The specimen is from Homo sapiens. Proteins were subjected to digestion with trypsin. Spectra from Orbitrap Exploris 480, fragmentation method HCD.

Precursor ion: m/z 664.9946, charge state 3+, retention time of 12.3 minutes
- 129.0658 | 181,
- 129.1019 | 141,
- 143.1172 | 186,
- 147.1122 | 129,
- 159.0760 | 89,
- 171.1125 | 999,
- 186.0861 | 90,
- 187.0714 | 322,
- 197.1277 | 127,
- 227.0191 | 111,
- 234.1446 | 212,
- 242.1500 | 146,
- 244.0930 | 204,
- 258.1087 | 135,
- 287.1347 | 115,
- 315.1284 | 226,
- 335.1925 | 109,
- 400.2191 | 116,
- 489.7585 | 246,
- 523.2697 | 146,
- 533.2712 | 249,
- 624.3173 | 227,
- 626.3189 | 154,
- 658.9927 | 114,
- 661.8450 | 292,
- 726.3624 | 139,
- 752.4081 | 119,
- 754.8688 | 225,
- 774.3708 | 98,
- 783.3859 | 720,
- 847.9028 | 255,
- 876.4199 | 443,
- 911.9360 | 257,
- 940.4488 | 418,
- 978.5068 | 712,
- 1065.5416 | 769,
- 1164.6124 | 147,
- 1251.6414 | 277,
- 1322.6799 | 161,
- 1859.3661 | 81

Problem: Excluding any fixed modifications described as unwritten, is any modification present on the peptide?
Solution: Modifications to report: none.

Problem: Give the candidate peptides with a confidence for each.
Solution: LGAGEGGEASVSPEKTSTTSK
Confidence in the match: secure, 99%

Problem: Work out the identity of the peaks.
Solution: 129.0658 internal GA | 129.1019 y1-18 | 143.1172 a2 | 147.1122 y1 | 159.0760 internal AS | 171.1125 b2 | 186.0861 internal GAG | 187.0714 internal GE | 234.1446 y2 | 242.1500 b3 | 244.0930 internal GEG | 258.1087 internal AGE | 315.1284 internal GAGE | 335.1925 y3 | 489.7585 y9^2+ | 523.2697 y5 | 533.2712 y10^2+ | 624.3173 y6 | 626.3189 y12^2+ | 658.9927 parent-18^3+ | 661.8450 y13^2+ | 726.3624 y14^2+ | 752.4081 y7 | 754.8688 y15^2+ | 774.3708 y16-18^2+ | 783.3859 y16^2+ | 847.9028 y17^2+ | 876.4199 y18^2+ | 911.9360 y19^2+ | 940.4488 y20^2+ | 978.5068 y9 | 1065.5416 y10 | 1164.6124 y11 | 1251.6414 y12 | 1322.6799 y13

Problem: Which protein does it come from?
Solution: Treacle protein (TCOF1, Q13428), residues 1367 to 1387.

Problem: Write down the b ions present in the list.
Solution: b2 and b3.

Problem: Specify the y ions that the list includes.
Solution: y1, y2, y3, y5, y6, y7, y9, y10, y11, y12, y13, y14, y15, y16, y17, y18, y19 and y20.